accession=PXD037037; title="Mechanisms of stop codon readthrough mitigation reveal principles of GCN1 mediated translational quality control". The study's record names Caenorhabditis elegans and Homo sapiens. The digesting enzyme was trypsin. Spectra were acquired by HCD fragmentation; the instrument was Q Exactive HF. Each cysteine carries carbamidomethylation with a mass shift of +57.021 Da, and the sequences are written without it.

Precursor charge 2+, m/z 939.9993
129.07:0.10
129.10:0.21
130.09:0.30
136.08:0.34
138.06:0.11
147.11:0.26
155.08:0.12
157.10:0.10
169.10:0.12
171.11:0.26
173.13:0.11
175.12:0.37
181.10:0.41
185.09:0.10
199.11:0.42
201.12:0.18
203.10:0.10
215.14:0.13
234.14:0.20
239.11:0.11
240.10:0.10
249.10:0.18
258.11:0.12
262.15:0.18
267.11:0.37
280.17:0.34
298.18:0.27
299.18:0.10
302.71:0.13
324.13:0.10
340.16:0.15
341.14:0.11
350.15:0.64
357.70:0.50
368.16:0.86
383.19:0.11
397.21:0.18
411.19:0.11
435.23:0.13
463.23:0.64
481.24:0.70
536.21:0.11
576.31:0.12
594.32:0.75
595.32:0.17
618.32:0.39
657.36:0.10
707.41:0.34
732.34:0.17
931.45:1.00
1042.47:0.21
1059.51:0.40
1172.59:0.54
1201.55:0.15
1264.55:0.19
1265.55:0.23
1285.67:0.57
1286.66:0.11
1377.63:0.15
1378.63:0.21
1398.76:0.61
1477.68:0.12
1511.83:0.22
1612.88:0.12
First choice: [Acetyl]-SHTILLLQPTDNIESR 99%
Theoretical neutral mass: 1877.9847 Da | Measured neutral mass: 1877.984 Da
Labelled peaks: internal PT-CO 171.11, y1 175.12, internal PT-H2O 181.10, internal PT 199.11, internal TI 215.14, a2 239.11, b2-H2O 249.10, y2 262.15, b2 267.11, a3 340.16, b3-H2O 350.15, b3 368.16, b4-H2O 463.23, b4 481.24, b5-H2O 576.31, b5 594.32, y5 618.32, b6 707.41, y8 931.45, y9-NH3 1042.47, y9 1059.51, y10 1172.59, y11 1285.67, y12 1398.76, y13 1511.83, y14 1612.88